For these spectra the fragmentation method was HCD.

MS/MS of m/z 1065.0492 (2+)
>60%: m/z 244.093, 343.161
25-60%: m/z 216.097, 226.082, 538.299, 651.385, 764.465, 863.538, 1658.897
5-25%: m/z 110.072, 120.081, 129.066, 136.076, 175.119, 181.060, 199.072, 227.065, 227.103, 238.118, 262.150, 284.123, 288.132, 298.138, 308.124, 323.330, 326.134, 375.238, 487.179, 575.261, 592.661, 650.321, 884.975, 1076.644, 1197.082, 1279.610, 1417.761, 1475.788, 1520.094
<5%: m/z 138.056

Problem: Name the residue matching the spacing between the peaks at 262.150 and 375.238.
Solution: The residue mass of leucine or isoleucine (L/I) is 113.084, which matches the gap of 113.088.

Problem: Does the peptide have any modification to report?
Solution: Nope.

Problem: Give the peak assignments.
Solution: {"y1": 175.119, "y2": 262.150, "y3": 375.238, "y4": 538.299, "y5": 651.385, "y6": 764.465, "y7": 863.538, "y9": 1076.644, "y12": 1417.761, "y15": 1658.897, "b2": 244.093, "b3": 343.161, "y16-H2O 2+": 884.975, "b2-H2O": 226.082, "b2-NH3": 227.065, "b3-NH3": 326.134, "a2": 216.097, "int PE": 227.103, "int GPE": 284.123, "imm Y": 136.076}

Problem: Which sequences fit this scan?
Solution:
  NEVQPSGPEDNVVIIYLSR, 99%

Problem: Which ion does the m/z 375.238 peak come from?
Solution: m/z 375.238 is assigned as y3, that is, the last 3 residues (LSR), charge 1+.

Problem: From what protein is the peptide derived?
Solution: Immunoglobulin superfamily containing leucine-rich repeat protein (ISLR, O14498), residues 374 to 392.